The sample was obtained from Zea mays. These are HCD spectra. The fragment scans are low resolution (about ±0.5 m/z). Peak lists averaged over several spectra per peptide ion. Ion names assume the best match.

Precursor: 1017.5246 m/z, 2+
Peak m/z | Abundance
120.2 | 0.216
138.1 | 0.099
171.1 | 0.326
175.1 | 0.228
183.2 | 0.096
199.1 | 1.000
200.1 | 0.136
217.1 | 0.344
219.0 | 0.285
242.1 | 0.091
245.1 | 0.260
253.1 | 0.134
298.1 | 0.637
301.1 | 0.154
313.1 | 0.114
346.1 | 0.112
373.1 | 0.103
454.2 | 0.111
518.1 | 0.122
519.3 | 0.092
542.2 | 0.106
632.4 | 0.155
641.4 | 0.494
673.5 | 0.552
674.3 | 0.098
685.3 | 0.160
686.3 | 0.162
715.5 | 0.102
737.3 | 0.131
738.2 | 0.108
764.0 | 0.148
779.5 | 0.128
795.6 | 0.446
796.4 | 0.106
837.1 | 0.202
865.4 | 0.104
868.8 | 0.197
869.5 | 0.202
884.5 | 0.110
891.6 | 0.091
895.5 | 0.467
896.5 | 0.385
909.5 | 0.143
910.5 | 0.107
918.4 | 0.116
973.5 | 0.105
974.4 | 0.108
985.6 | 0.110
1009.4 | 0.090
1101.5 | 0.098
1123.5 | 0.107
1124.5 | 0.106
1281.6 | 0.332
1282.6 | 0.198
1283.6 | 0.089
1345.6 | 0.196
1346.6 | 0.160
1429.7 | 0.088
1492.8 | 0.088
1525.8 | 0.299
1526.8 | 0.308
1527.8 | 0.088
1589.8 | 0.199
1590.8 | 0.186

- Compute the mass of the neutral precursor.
  The neutral mass is 2033.035 Da, from (m/z − 1.00728) × 2.

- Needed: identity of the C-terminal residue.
  R, arginine.

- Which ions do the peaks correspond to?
  y1 175.1
y4 518.1
y5 632.4
y6 779.5
y8 973.5
y9 1101.5
y11 1345.6
y11^2 673.5
y12 1492.8
y13 1589.8
y13^2 795.6
y15^2 918.4
b2 199.1
b3 298.1
b5 542.2
a2 171.1
F immonium 120.2
y11+i 1346.6
y13+i 1590.8

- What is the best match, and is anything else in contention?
  VVVFPFPFQGHFNPVM[+15.9949]R, confident

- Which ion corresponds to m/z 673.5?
  The signal at m/z 673.5 is annotated y11^2: the last 11 residues (PFQGHFNPVMR), charge 2+.

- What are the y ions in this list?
  y1, y4, y5, y6, y8, y9, y11, y12, y13 and y15.

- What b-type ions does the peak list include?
  b2, b3 and b5.